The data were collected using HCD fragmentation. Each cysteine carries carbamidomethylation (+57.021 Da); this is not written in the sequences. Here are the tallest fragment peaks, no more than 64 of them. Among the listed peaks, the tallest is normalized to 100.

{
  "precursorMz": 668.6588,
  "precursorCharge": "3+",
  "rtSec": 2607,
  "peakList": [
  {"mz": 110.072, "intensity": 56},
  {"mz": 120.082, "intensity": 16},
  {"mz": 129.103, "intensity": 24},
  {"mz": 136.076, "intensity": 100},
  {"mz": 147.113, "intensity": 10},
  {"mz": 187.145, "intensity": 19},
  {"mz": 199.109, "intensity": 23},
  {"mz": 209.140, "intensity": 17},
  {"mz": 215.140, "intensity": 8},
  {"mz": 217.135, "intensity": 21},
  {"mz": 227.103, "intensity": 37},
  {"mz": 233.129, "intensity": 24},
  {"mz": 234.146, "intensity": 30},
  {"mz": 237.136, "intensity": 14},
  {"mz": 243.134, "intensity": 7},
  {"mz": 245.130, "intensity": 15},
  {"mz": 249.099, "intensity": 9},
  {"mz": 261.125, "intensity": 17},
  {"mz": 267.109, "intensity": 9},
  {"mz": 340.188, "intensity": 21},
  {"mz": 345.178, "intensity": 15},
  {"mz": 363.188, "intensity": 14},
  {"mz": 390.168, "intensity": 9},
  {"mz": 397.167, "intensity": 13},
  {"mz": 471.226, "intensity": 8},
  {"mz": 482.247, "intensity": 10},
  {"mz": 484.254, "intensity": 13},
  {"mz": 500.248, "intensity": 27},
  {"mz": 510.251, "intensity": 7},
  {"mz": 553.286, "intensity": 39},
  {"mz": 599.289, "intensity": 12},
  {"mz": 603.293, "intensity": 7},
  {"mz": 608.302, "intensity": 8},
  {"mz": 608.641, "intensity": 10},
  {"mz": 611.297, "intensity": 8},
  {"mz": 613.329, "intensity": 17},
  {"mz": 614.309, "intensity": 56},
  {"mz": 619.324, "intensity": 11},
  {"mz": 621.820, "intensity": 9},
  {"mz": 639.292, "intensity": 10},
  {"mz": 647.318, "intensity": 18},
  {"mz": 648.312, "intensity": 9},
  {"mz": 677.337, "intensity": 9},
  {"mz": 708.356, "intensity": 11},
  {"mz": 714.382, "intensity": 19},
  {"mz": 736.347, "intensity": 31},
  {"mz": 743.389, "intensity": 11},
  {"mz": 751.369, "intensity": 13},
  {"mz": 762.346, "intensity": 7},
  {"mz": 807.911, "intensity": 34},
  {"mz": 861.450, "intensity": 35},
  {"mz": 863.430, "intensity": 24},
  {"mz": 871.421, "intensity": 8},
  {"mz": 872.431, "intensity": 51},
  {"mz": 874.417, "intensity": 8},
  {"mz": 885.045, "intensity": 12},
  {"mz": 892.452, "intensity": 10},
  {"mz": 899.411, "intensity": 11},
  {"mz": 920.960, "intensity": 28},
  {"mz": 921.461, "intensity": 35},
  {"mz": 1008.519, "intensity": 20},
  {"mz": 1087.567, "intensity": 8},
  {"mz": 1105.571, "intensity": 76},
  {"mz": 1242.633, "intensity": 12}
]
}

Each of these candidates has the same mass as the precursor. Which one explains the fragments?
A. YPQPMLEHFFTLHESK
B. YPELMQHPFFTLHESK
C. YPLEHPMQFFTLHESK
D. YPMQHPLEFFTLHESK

Answer: B
Number of matched b and y ions: 11 for A, 20 for B, 12 for C and 11 for D.

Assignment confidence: very strong
Fragment ions:
* 110.07 = imm. H
* 120.08 = imm. F
* 129.10 = y1-H2O
* 136.08 = imm. Y
* 147.11 = y1
* 187.15 = internal TL-CO
* 199.11 = internal PE-CO
* 215.14 = internal TL
* 217.14 = internal PF-CO
* 227.10 = internal PE
* 233.13 = a2
* 234.15 = y2
* 243.13 = internal EL
* 245.13 = internal PF
* 249.10 = internal HE-H2O
* 261.13 = b2
* 267.11 = internal HE
* 340.19 = internal PEL
* 345.18 = y3-H2O
* 363.19 = y3
* 390.17 = b3
* 397.17 = internal MQH
* 471.23 = internal PELM
* 500.25 = y4
* 510.25 = internal LMQH
* 553.29 = y9(2+)
* 599.29 = internal PELMQ
* 613.33 = y5
* 614.31 = y15(3+)
* 621.82 = y10(2+)
* 677.34 = y11-NH3(2+)
* 714.38 = y6
* 736.35 = internal PELMQH
* 743.39 = internal PFFTLH
* 751.37 = y12(2+)
* 762.35 = b6
* 807.91 = y13(2+)
* 861.45 = y7
* 863.43 = y14-H2O(2+)
* 871.42 = a7
* 872.43 = y14(2+)
* 899.41 = b7
* 920.96 = y15(2+)
* 921.46 = y15(2+) iso1
* 1008.52 = y8
* 1087.57 = y9-H2O
* 1105.57 = y9
* 1242.63 = y10